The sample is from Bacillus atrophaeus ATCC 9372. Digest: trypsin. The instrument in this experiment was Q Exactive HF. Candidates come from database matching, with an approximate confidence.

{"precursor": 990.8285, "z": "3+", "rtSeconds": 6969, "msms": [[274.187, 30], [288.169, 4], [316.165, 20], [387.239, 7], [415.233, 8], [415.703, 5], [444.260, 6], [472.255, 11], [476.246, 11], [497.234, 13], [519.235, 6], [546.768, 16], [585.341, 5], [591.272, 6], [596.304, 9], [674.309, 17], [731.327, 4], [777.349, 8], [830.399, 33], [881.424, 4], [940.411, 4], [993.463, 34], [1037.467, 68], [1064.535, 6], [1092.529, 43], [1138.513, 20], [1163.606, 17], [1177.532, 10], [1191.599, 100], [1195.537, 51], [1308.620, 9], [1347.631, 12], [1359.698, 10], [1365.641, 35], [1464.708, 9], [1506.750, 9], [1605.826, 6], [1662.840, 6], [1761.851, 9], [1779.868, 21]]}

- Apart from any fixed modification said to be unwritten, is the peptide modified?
  None.

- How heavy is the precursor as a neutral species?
  2969.464 Da = 3 × (m/z − 1.00728).

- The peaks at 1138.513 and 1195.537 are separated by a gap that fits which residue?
  The peaks are 57.024 apart, matching glycine (G) with residue mass 57.021.

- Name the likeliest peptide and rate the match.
  RVDSTDGVYVVPAFVGLGTPYWDSDVR (0.99)

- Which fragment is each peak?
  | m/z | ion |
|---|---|
| 274.187 | y2+ +VR |
| 476.246 | y4+ +SD |
| 591.272 | y5+ +D |
| 777.349 | y6+ +W |
| 940.411 | y7+ +Y |
| 1037.467 | y8+ +P |
| 519.235 | y8++ |
| 1138.513 | y9+ +T |
| 1195.537 | y10+ +G |
| 1308.620 | y11+ +L |
| 1365.641 | y12+ +G |
| 1464.708 | y13+ +V |
| 1779.868 | y16+ +PAF |
| 674.309 | b6+ |
| 731.327 | b7+ +G |
| 830.399 | b8+ +V |
| 415.703 | b8++ |
| 993.463 | b9+ +Y |
| 497.234 | b9++ |
| 1092.529 | b10+ +V |
| 546.768 | b10++ |
| 1191.599 | b11+ +V |
| 596.304 | b11++ |
| 1359.698 | b13+ +PA |
| 1506.750 | b14+ +F |
| 1605.826 | b15+ +V |
| 1662.840 | b16+ +G |
| 1177.532 | y10-H2O+ |
| 1347.631 | y12-H2O+ |
| 1761.851 | y16-H2O+ |
| 881.424 | y16-H2O++ |
| 1064.535 | a10+ |
| 1163.606 | a11+ |
| 316.165 | internal PAF |
| 415.233 | internal VPAF |
| 472.255 | internal PAFVG |
| 585.341 | internal PAFVGL |

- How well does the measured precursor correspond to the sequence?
  A theoretical m/z of 990.8259 puts the error at +2.6 ppm.

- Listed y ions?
  y2, y4, y5, y6, y7, y8, y9, y10, y11, y12, y13 and y16.

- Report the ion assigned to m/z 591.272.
  m/z 591.272 is y5+: the last 5 residues (DSDVR), charge 1+.